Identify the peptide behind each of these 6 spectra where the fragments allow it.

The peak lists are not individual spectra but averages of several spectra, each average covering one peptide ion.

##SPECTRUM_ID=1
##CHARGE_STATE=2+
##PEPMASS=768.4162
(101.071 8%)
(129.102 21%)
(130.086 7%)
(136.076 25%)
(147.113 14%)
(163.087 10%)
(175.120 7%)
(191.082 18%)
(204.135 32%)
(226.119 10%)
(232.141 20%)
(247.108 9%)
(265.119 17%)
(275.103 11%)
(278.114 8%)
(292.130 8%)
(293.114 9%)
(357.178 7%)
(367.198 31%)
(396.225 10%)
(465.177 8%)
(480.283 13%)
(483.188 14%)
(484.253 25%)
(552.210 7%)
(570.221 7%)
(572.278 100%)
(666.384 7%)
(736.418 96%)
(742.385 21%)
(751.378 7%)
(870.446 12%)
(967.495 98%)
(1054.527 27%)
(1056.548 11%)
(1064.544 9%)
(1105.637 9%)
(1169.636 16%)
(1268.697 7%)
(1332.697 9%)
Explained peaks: 147.113 is y1; 204.135 is y2; 367.198 is y3; 480.283 is y4; 666.384 is y6; 870.446 is b8; 1056.548 is b10; 1169.636 is b11; 1332.697 is b12; 129.102 is y1-H2O; 130.086 is y1-NH3; 1105.637 is b11-CH4SO; 1268.697 is b12-CH4SO; 736.418 is parent-CH4SO^2; 136.076 is immonium Y
Ranked matches:
* AEIM(+15.99)RGPVSVLYGK (prob. 90%)
Calculated monoisotopic mass: 1534.8177 Da
Bond coverage: 5 of 13

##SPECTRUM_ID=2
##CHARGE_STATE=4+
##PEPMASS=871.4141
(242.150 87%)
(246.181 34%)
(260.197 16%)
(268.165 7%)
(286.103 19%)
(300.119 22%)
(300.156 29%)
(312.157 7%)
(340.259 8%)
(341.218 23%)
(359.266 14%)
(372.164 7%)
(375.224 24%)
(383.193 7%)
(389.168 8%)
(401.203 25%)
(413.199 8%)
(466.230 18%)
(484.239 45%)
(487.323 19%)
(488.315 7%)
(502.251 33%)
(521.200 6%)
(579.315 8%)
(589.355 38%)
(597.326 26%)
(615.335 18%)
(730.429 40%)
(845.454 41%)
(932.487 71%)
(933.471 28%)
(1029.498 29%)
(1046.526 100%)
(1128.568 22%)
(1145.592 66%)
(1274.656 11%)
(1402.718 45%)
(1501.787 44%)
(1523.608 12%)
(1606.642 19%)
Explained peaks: 246.181 is y2; 359.266 is y3; 487.323 is y4; 730.429 is y6; 845.454 is y7; 932.487 is y8; 1046.526 is y9; 1145.592 is y10; 300.156 is b3; 401.203 is b4; 502.251 is b5; 615.335 is b6; 1029.498 is y9-NH3; 1128.568 is y10-NH3; 383.193 is b4-H2O; 484.239 is b5-H2O; 597.326 is b6-H2O; 242.150 is internal QI; 341.218 is internal QIV; 372.164 is internal GWQ
Ranked matches:
* ALDTTLN(+0.98)GGYQYVHN(+0.98)GGTASDTVVNSDGWQIVK (prob. 90%)
Calculated monoisotopic mass: 3481.6274 Da
Bond coverage: 12 of 32

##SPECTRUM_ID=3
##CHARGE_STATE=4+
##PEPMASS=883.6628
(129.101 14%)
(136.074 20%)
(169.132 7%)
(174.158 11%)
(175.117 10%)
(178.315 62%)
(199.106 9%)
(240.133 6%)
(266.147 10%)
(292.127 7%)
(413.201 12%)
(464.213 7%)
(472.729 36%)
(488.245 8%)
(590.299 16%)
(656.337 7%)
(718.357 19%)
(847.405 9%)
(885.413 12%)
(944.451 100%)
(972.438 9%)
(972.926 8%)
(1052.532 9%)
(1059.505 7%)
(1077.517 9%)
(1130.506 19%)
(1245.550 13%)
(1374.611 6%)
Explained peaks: 175.117 is y1; 590.299 is y5; 718.357 is y6; 847.405 is y7; 944.451 is y8; 472.729 is y8^2; 1130.506 is y10; 1245.550 is y11; 972.438 is y18^2; 292.127 is b3; 488.245 is b5; 1077.517 is b12; 464.213 is y8-NH3^2; 656.337 is b7-H2O; 1059.505 is b12-H2O; 199.106 is internal TP; 240.133 is internal PAA; 413.201 is internal PSVE; 136.074 is immonium Y; 972.926 is y18^2 isotope
Ranked matches:
* AGYPVSVSSGATPAASNAPSVESAQN(+0.98)GEPEQGNMLR (prob. 90%)
Calculated monoisotopic mass: 3530.6220 Da
Bond coverage: 11 of 35

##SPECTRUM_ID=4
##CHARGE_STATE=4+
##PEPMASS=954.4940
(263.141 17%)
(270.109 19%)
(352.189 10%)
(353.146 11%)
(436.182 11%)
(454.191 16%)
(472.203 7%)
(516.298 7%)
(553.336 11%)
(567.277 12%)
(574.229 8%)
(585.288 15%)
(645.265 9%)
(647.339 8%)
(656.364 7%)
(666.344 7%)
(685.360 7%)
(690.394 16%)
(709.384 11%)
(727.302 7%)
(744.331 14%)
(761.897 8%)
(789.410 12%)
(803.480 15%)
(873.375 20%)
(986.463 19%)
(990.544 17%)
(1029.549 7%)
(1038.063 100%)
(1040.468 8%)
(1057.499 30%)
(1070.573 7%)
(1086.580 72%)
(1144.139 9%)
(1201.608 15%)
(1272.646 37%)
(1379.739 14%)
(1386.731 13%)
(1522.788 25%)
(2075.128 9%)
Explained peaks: 516.298 is y4; 647.339 is y5; 789.410 is y7; 1086.580 is y10; 1201.608 is y11; 1272.646 is y12; 1522.788 is y14; 761.897 is y14^2; 2075.128 is y20; 1038.063 is y20^2; 1144.139 is y22^2; 1379.739 is y27^2; 574.229 is b5; 645.265 is b6; 744.331 is b7; 873.375 is b8; 986.463 is b9; 1057.499 is b10; 1029.549 is y20-NH3^2; 727.302 is b7-NH3; 1040.468 is b10-NH3; 270.109 is internal PGD; 472.203 is internal PGDTT; 553.336 is internal PTGLAI; 585.288 is internal PGDTTL
Ranked matches:
* AC(+57.02)LNDAVELAPGDTTLVPTGLAIHIADPSLAAMMLPR (prob. 90%)
Calculated monoisotopic mass: 3813.9467 Da
Bond coverage: 15 of 36

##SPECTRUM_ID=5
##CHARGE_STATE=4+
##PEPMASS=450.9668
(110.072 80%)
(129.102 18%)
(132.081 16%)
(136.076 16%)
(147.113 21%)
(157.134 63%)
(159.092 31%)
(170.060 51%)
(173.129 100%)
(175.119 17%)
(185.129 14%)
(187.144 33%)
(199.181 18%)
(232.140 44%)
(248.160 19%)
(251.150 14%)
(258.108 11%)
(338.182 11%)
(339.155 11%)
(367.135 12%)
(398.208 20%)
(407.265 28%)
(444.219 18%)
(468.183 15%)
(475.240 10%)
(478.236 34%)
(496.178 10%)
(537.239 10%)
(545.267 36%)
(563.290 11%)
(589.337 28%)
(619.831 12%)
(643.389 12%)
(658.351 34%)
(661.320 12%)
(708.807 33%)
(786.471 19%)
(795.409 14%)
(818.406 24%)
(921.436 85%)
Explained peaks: 175.119 is y1; 338.182 is y2; 475.240 is y3; 661.320 is y4; 921.436 is y6; 708.807 is y10^2; 185.129 is b2; 157.134 is a2; 496.178 is internal DENH; 110.072 is immonium H; 136.076 is immonium Y; 159.092 is immonium W
Ranked matches:
* ALSLDENHPYWHYR (prob. 99%)
Calculated monoisotopic mass: 1799.8380 Da
Bond coverage: 7 of 13

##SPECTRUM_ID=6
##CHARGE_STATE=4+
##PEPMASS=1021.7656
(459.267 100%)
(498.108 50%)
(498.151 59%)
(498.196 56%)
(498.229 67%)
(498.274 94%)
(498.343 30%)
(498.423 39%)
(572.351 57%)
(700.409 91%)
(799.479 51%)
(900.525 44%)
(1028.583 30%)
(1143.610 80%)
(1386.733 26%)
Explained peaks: 459.267 is y4; 572.351 is y5; 700.409 is y6; 799.479 is y7; 900.525 is y8; 1028.583 is y9; 1143.610 is y10; 1386.733 is y13
Ranked matches:
* ALAAATTVN(+0.98)GGTVHFKGEVVN(+0.98)AAC(+57.02)AVDAGSVDQTVQLGQVR (prob. 60%)

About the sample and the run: Source species: Escherichia coli. Peptides were fragmented with HCD.